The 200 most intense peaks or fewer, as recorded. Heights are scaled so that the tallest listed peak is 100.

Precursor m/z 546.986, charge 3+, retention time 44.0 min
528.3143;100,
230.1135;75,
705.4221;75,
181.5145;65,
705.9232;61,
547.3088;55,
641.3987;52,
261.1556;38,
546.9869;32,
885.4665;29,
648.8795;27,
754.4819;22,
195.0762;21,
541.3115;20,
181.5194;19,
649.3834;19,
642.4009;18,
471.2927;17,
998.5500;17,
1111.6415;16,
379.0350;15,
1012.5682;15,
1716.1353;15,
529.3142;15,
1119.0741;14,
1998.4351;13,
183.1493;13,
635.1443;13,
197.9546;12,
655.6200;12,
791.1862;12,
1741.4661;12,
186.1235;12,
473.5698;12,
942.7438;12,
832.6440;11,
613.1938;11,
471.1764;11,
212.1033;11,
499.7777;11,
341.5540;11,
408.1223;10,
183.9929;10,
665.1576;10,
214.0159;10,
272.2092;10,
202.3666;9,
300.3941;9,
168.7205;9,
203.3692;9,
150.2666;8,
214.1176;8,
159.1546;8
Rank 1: TQIGKVEEILGPINK, probability 0.99
PTMs: none; Formula: C73H127N19O23; Theoretical neutral mass: 1637.9352 Da; Matched intensity: 59%; Bonds covered: 9 of 14; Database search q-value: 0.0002; From protein: H/ACA ribonucleoprotein complex subunit (CHLRE_13g567850v5, A0A2K3CZF8); Precursor neutral mass: 1637.936 Da; Order not fixed by the main ion series: T1-Q2, G4-K5, P12-I13, N14-K15
Peak assignments: b5 at 528.31 | b2 at 230.11 | y13^2+ at 705.42 | y13^2+ isotope at 705.92 | y6 at 641.40 | y2 at 261.16 | precursor^3+ at 546.99 | b8 at 885.47 | y12^2+ at 648.88 | y7 at 754.48 | precursor-17^3+ at 541.31 | y12^2+ isotope at 649.38 | y6 isotope at 642.40 | y4 at 471.29 | b9 at 998.55 | b10 at 1111.64 | y9 at 1012.57 | b5 isotope at 529.31 | int(GK) at 186.12 | b2-18 at 212.10 | b9^2+ at 499.78

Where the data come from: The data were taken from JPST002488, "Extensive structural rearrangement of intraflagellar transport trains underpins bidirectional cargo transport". The sample analysed here came from Chlamydomonas reinhardtii. The sample: strain: CC-4422 (dhc1b-3, mt+); genotype: dhc1b-3 temperature-sensitive dynein-2 heavy chain mutant; material: cilia; treatment: 34 °C for 10 hours, in situ DSSO cross-linking; medium: Tris-acetate-phosphate (TAP); extract: DSSO cross-linked peptides, size exclusion chromatography fraction; fraction: SEC C4. The protease here was trypsin. The spectra were recorded on Orbitrap Eclipse.